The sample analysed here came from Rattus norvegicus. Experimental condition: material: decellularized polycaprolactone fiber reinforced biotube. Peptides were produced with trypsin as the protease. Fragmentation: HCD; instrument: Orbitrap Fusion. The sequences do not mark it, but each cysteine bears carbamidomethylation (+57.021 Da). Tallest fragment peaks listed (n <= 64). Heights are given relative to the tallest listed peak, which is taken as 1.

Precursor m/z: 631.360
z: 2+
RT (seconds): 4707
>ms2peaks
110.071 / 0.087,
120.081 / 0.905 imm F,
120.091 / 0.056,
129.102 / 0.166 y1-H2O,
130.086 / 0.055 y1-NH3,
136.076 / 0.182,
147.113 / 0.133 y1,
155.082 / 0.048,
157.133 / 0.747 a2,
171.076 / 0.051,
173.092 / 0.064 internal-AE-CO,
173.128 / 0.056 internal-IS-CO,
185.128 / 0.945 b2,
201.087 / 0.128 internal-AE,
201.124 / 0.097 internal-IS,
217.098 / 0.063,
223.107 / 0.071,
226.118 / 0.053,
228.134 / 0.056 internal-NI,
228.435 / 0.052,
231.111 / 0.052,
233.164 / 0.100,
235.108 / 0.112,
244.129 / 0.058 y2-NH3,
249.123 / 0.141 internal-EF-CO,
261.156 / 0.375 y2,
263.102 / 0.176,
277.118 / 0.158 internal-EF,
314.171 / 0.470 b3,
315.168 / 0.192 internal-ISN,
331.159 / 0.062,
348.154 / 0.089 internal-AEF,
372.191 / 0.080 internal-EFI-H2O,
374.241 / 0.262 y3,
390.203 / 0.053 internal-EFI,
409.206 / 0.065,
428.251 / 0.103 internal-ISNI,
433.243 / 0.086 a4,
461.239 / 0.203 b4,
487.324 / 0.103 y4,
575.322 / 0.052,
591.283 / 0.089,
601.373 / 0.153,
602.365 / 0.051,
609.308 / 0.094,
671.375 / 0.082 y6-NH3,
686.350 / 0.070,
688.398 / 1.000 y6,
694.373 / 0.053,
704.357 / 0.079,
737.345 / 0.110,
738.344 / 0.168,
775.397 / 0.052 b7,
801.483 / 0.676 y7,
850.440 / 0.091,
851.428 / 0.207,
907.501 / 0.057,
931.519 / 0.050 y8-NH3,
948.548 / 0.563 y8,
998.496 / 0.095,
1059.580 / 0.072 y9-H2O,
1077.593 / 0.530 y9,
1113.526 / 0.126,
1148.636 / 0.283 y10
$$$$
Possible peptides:
- LAEFISNILNK (very high, 99%)
Mods: none
Formula: C58H96N14O17
Explained intensity: 77%
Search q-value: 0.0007
Precursor neutral mass: 1260.705 Da